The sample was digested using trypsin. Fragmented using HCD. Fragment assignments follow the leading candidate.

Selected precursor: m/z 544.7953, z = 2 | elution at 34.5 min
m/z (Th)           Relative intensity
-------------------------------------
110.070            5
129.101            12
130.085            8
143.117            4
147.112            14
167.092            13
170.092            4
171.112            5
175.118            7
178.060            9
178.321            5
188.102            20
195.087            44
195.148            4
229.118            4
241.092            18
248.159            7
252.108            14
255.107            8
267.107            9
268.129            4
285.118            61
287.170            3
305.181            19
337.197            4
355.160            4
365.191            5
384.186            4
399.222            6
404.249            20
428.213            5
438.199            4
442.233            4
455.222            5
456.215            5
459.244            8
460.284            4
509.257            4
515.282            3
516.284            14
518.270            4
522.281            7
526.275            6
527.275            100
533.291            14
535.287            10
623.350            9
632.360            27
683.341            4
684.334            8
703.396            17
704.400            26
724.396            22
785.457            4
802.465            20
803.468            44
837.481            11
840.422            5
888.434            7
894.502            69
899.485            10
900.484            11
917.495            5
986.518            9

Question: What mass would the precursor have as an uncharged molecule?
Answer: That works out to 1087.576 Da: (m/z − 1.00728) × 2.

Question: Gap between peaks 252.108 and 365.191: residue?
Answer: The interval measures 113.083 and matches leucine or isoleucine (L/I), residue mass 113.084.

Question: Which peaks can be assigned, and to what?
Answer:
y1+ +R 175.12
y4+ +LTA 460.28
y5+ +Y 623.35
y6+ +T 724.40
y7+ +L 837.48
y8+ +G 894.50
y9++ +H 516.28
b2+ +GH 195.09
b3+ +G 252.11
b4+ +L 365.19
a2+ 167.09
a4+ 337.20
immonium H 110.07

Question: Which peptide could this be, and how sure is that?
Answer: GHGLTYLTAR [0.99]

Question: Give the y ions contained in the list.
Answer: y1, y4, y5, y6, y7, y8 and y9.